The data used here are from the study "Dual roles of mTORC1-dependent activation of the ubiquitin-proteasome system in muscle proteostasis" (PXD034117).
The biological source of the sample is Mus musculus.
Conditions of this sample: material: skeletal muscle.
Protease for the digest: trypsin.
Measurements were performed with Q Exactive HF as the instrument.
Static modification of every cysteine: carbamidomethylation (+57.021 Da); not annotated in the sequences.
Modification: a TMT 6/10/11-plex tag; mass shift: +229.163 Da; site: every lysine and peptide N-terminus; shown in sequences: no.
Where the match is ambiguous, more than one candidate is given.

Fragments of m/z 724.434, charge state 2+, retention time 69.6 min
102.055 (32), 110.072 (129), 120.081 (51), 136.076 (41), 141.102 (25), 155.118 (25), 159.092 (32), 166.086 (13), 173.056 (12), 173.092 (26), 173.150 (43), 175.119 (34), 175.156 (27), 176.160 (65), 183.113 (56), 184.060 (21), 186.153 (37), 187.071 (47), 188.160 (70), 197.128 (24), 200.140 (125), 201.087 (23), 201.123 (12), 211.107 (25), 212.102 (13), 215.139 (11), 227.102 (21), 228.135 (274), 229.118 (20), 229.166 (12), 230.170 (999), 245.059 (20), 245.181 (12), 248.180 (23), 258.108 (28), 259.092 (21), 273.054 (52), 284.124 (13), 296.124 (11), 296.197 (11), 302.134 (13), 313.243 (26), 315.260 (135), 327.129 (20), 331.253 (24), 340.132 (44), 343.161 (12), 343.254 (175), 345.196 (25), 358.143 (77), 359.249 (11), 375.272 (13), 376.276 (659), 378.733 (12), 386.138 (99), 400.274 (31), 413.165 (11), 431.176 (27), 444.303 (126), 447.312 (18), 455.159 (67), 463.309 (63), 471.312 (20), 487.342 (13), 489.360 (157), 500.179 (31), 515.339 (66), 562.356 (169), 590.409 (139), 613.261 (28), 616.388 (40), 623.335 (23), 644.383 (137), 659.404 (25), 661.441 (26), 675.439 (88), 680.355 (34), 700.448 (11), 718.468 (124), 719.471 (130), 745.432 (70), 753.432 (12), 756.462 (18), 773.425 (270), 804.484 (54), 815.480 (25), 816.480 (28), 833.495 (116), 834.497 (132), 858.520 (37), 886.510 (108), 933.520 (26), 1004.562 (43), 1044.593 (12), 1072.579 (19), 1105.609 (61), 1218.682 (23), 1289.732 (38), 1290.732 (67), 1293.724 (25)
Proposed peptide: LTAEELWK
Certainty: very high
Mods: only the fixed ones | Molecular formula: C62[13C]8H112N12[15N]2O18 | Intensity explained: 51% | Protein match: Small ribosomal subunit protein uS5m (Mrps5, Q99N87) | Residues: 95-102 | Protein's organism: Mus musculus | Order not shown by the fragments: none
Ion assignments: [(230.170, "cleaved tag"), (376.276, "y1+"), (773.425, "b5+"), (343.254, "b1+"), (562.356, "y2+"), (644.383, "b4+"), (315.260, "a1+"), (444.303, "b2+"), (886.510, "b6+"), (675.439, "y3+"), (745.432, "a5+"), (515.339, "b3+"), (1105.609, "y7+"), (804.484, "y4+"), (1004.562, "y6+"), (616.388, "a4+"), (858.520, "a6+"), (159.092, "imm. W"), (102.055, "imm. E"), (431.176, "internal TAEE"), (933.520, "y5+"), (1072.579, "b7+"), (487.342, "a3+"), (284.124, "internal TAE-H2O"), (302.134, "internal TAE"), (1044.593, "a7+"), (359.249, "y1-NH3+")]